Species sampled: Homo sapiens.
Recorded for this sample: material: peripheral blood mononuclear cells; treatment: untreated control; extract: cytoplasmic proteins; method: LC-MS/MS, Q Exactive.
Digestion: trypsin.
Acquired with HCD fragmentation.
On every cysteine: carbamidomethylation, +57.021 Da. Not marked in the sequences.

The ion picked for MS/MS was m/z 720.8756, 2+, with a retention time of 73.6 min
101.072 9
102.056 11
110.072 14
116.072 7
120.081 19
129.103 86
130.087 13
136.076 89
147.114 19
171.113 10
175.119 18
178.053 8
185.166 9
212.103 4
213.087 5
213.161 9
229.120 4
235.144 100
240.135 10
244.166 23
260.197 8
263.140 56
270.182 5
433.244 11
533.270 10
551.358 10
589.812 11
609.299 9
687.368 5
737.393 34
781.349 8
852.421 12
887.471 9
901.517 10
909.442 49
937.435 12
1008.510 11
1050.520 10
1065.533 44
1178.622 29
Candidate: YVIGVGDAFRSEK 99%
Modifications: none | Elemental formula: C65H101N17O20 | Monoisotopic mass: 1439.7409 Da | Cleavages seen: 7 of 12 | Organism: Homo sapiens | Measured neutral mass: 1439.737 Da
Fragment ions:
y1: 147.114
y6: 737.393
y7: 852.421
y8: 909.442
y9: 1008.510
y10: 1065.533
y10++: 533.270
y11: 1178.622
y11++: 589.812
b2: 263.140
b4: 433.244
y1-H2O: 129.103
y1-NH3: 130.087
a2: 235.144
int. IG: 171.113
int. VI-CO: 185.166
int. VI: 213.161
int. VIG: 270.182
E immonium: 102.056
F immonium: 120.081
Y immonium: 136.076